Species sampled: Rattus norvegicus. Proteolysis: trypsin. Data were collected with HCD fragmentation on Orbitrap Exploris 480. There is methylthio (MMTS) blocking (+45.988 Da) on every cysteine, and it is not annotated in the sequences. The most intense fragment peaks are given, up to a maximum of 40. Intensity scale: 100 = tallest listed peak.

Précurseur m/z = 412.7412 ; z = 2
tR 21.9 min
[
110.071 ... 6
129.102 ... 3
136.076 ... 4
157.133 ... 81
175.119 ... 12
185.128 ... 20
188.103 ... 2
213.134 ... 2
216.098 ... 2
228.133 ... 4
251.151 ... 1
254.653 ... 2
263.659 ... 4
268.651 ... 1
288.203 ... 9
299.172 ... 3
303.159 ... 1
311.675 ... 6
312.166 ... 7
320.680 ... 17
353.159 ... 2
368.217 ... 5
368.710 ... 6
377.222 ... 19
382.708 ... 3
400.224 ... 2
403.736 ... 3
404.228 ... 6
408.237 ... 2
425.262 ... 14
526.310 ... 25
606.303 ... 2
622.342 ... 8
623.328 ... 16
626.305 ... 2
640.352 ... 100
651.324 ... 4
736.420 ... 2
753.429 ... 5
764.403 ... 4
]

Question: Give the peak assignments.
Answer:
* 175.119 = y1
* 288.203 = y2
* 425.262 = y3
* 526.310 = y4
* 263.659 = y4++
* 640.352 = y5
* 320.680 = y5++
* 753.429 = y6
* 377.222 = y6++
* 185.128 = b2
* 299.172 = b3
* 408.237 = y3-NH3
* 254.653 = y4-H2O++
* 622.342 = y5-H2O
* 623.328 = y5-NH3
* 311.675 = y5-H2O++
* 312.166 = y5-NH3++
* 368.217 = y6-H2O++
* 368.710 = y6-NH3++
* 157.133 = a2
* 403.736 = p-H2O++
* 404.228 = p-NH3++
* 188.103 = internal NT-CO
* 216.098 = internal NT
* 228.133 = internal LN
* 251.151 = internal HL
* 353.159 = internal NTH
* 110.071 = Imm-H

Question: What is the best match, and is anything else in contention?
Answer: ALNTHLR
Assignment confidence: 99%

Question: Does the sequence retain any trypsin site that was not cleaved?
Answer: Zero.